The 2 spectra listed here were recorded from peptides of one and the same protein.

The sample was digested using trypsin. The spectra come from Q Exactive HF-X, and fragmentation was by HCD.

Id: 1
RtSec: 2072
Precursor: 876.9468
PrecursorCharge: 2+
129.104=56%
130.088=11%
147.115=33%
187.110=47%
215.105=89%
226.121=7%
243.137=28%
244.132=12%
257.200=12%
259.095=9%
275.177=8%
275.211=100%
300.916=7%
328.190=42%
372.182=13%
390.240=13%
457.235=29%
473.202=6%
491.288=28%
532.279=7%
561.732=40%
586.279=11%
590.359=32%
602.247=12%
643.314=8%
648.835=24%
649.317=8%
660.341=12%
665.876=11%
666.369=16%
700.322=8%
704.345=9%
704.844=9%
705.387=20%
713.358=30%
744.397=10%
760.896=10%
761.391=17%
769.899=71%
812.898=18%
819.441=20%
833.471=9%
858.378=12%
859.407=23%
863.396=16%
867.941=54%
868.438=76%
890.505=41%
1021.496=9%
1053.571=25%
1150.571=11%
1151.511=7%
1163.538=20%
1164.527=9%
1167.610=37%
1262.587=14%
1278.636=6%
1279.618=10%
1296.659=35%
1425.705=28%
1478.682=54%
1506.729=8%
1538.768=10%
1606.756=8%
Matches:
#1 DVLEENYGKDVTDKK (99%)
Identified fragments: 275.211 y2, 215.105 b2, 868.438 precursor-NH3^2, 769.899 y13^2, 129.104 y1-H2O, 1478.682 b13, 867.941 precursor-H2O^2, 187.110 a2, 328.190 b3, 890.505 y8, 1167.610 y10, 1296.659 y11, 147.115 y1, 590.359 y5, 713.358 y12^2, 457.235 b4, 491.288 y4, 1425.705 y12, 243.137 int. LE, 1053.571 y9, 648.835 y11^2, 705.387 y6, 1163.538 b10, 761.391 y13-NH3^2, 863.396 b7, 390.240 y3, 372.182 int. LEE, 244.132 int. KD, 257.200 y2-H2O, 586.279 b5, 130.088 y1-NH3, 760.896 y13-H2O^2, 704.844 y12-NH3^2, 704.345 y12-H2O^2, 259.095 int. EE, 700.322 b6

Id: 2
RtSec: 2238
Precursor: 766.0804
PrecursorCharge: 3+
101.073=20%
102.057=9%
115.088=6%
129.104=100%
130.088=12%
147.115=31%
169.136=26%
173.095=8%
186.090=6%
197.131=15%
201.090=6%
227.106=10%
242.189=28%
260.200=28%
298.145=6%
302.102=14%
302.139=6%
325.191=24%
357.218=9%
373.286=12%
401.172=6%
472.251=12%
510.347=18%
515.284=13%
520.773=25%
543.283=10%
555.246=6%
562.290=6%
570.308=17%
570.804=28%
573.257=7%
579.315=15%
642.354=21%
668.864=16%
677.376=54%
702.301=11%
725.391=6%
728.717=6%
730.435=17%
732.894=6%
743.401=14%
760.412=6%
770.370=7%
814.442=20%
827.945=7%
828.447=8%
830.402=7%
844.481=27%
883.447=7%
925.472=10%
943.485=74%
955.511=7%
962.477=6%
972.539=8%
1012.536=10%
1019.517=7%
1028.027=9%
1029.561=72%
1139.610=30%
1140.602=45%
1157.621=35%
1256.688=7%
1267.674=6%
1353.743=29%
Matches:
#1 LKDGEVTAEPVQGQNGYHIIK (99%)
Identified fragments: 129.104 y1-H2O, 943.485 b9, 1029.561 y9, 677.376 y12^2, 1140.602 y10-NH3, 1157.621 y10, 147.115 y1, 1139.610 b11, 1353.743 y12, 260.200 y2, 570.804 y10-NH3^2, 242.189 b2, 844.481 y7, 169.136 int. PV-CO, 520.773 b10^2, 325.191 int. PVQ, 642.354 b6, 101.073 immonium Q, 814.442 b8, 510.347 y4, 570.308 b11^2, 730.435 y6, 668.864 y12-NH3^2, 197.131 int. PV, 579.315 y10^2, 743.401 b7, 302.102 int. DGE, 515.284 y9^2, 472.251 b9^2, 130.088 y1-NH3, 373.286 y3, 925.472 b9-H2O, 227.106 int. EP, 1012.536 y9-NH3, 543.283 b5, 357.218 b3, 1028.027 y19^2, 102.057 immonium E, 972.539 y8, 173.095 int. TA, 828.447 y15^2+i, 1256.688 y11, 827.945 y15^2, 1019.517 y19-NH3^2, 955.511 y8-NH3, 186.090 int. QG, 962.477 b18^2, 298.145 int. AEP, 302.139 int. TAE, 725.391 b7-H2O, 1267.674 b12, 732.894 y13-H2O^2, 201.090 int. AE, 401.172 int. DGEV

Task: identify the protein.
Foldase protein PrsA (prsA, A0AAW8RA13, Carnobacterium divergens).

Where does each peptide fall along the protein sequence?
DVLEENYGKDVTDKK (58-72), LKDGEVTAEPVQGQNGYHIIK (204-224).

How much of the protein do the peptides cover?
Sequence coverage is 12% (36 of 307 residues).